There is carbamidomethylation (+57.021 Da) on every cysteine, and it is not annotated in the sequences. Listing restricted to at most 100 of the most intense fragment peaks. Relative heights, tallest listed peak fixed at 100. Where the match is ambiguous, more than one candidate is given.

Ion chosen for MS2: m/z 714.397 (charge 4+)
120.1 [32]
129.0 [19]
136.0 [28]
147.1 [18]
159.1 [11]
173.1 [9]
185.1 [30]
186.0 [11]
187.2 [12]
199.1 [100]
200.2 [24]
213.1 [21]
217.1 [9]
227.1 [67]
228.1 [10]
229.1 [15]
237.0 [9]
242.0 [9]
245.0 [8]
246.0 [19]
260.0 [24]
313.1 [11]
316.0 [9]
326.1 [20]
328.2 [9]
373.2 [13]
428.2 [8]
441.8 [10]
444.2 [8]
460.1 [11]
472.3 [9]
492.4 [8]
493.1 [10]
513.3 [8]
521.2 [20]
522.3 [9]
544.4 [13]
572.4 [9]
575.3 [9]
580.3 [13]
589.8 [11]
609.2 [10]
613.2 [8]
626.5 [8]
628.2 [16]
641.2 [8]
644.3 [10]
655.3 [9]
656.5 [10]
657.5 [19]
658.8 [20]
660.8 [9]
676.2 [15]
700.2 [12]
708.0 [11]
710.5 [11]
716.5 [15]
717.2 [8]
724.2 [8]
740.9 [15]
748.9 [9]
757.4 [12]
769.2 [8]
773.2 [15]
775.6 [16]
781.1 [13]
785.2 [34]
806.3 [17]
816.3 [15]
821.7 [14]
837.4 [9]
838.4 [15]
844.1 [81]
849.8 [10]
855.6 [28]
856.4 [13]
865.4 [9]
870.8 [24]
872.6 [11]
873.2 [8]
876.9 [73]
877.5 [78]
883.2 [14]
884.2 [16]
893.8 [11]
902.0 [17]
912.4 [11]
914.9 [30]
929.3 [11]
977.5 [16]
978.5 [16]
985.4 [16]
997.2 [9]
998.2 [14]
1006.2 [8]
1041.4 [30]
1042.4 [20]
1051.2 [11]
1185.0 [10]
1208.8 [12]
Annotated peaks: y1 +K at 147.1, y2 +L at 260.0, y3 +I at 373.2, y4 +V at 472.3, y5 +H at 609.2, y6 +D at 724.2, y7 +L at 837.4, y9 +GM[Oxidation] at 1041.4, y12 2+ +DFQ at 716.5, y14 2+ +SL at 816.3, y15 2+ +L at 873.2, y18 2+ +DKL at 1051.2, y21 2+ +DEA at 1208.8, y23 3+ +VL at 876.9, y24 3+ +L at 914.9, b2 +IL at 227.1, b3 +V at 326.1, y1-H2O at 129.0, a2 at 199.1, immonium F at 120.1, y9 13C at 1042.4
Call: ILVLDEADKLLSLDFQGM[Oxidation]LDHVILK (prob. 0.99)
Elemental formula: C130H216N30O39S
Monoisotopic mass: 2853.5562 Da
Matched intensity: 32%
Bonds covered: 16 of 24
From protein: ATP-dependent RNA helicase me31b (me31B, P23128)
Organism: Drosophila melanogaster
Precursor neutral mass: 2853.559 Da

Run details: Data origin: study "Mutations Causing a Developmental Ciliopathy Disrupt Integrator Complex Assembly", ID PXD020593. The study covers Drosophila melanogaster and Homo sapiens. Sample conditions: strain: S2. The digest was prepared with trypsin. Note that the instrument was Orbitrap Fusion. Fragment masses are of low resolution, good to about 0.5 m/z.